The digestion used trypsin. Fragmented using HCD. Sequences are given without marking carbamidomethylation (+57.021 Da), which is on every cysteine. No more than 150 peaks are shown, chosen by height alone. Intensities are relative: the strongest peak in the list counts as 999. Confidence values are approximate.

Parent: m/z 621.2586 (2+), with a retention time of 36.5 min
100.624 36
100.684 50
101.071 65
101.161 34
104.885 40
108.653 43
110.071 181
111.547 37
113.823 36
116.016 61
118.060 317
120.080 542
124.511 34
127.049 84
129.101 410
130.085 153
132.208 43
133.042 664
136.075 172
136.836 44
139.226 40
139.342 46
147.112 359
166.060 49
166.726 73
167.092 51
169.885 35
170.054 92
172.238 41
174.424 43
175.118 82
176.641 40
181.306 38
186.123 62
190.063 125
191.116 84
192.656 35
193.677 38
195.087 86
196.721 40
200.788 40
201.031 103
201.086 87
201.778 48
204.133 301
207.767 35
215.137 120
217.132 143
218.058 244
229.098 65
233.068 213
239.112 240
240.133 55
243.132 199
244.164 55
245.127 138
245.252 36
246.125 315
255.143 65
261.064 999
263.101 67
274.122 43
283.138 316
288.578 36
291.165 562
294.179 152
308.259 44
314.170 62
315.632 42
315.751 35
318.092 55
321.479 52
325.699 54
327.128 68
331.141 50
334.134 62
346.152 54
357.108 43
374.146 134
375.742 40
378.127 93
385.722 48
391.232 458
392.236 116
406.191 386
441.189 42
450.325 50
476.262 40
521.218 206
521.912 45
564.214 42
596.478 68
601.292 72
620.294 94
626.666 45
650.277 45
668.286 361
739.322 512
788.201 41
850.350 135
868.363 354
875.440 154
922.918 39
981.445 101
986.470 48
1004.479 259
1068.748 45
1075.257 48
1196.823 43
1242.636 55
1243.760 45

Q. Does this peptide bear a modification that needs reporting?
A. Yes, the peptide is modified: carbamylation on the N-terminus.

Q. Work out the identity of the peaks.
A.
mz,ion
147.11,y1
204.13,y2
291.17,y3
406.19,y4
521.22,y5
668.29,y6
739.32,y7
868.36,y8
981.45,y9
261.06,b2
374.15,b3
129.10,y1-H2O
130.09,y1-NH3
186.12,y2-H2O
650.28,y6-H2O
850.35,y8-H2O
233.07,a2
346.15,a3
201.09,EA internal
215.14,IE-CO internal
243.13,IE internal
246.13,CI-CO internal
263.10,FD internal
274.12,CI internal
314.17,IEA internal
318.09,DDS internal
378.13,FDD internal
120.08,Imm-F
133.04,Imm-C(cam)

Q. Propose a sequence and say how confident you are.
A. [+43.0058]-GCIEAFDDSGK
Conf.: firm

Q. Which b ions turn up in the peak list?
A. b2 and b3.

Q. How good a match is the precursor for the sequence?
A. The theoretical value, m/z 621.2588, yields a relative error of -0.3 ppm.

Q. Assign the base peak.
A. The peak at m/z 261.064 comes from b2, that is, the first 2 residues (GC), charge 1+.